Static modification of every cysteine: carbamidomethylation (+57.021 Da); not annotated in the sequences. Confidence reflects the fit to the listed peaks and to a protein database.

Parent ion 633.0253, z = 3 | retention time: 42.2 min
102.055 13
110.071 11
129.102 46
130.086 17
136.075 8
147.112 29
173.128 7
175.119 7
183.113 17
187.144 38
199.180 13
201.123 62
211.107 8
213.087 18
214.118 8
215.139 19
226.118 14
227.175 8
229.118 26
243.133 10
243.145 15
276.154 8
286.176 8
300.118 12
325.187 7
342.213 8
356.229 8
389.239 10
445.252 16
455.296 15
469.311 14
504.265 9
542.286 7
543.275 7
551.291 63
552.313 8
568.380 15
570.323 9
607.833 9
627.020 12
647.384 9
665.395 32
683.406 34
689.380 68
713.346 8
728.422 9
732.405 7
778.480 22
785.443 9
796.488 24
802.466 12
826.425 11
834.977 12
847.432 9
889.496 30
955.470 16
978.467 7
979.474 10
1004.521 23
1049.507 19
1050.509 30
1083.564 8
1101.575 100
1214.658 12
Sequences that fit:
#1 EVVNKLIPDSIGKDIEK (confidence 99%)
PTMs: none
Molecular formula: C84H145N21O28
Theoretical neutral mass: 1896.0568 Da
Precursor error: -1.4 ppm
Explained intensity: 77%
Bond coverage: 14 of 16
Fragment matches: 147.112 = y1 +K, 276.154 = y2 +E, 389.239 = y3 +I, 504.265 = y4 +D, 689.380 = y6 +GK, 802.466 = y7 +I, 889.496 = y8 +S, 445.252 = y8 2+, 1004.521 = y9 +D, 1101.575 = y10 +P, 551.291 = y10 2+, 1214.658 = y11 +I, 607.833 = y11 2+, 728.422 = y13 2+ +KL, 785.443 = y14 2+ +N, 834.977 = y15 2+ +V, 229.118 = b2 +EV, 570.323 = b5 +VNK, 683.406 = b6 +L, 796.488 = b7 +I, 129.102 = y1-H2O, 130.086 = y1-NH3, 1083.564 = y10-H2O, 542.286 = y10-H2O 2+, 211.107 = b2-H2O, 552.313 = b5-H2O, 665.395 = b6-H2O, 778.480 = b7-H2O, 102.055 = a1, 201.123 = a2, 627.020 = precursor-H2O 3+, 199.180 = internal LI-CO, 213.087 = internal PD, 214.118 = internal VN, 215.139 = internal IE-CO, 227.175 = internal LI, 243.133 = internal IE, 243.145 = internal NK, 300.118 = internal PDS, 342.213 = internal VNK, 356.229 = internal NKL, 455.296 = internal VNKL, 469.311 = internal NKLI

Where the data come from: The sample was taken from Homo sapiens. Sample conditions: material: right atrium biopsy; clinical group: mitral valve regurgitation; fraction: 3. Proteins were proteolysed with trypsin. MS/MS on Q Exactive, fragmentation by HCD.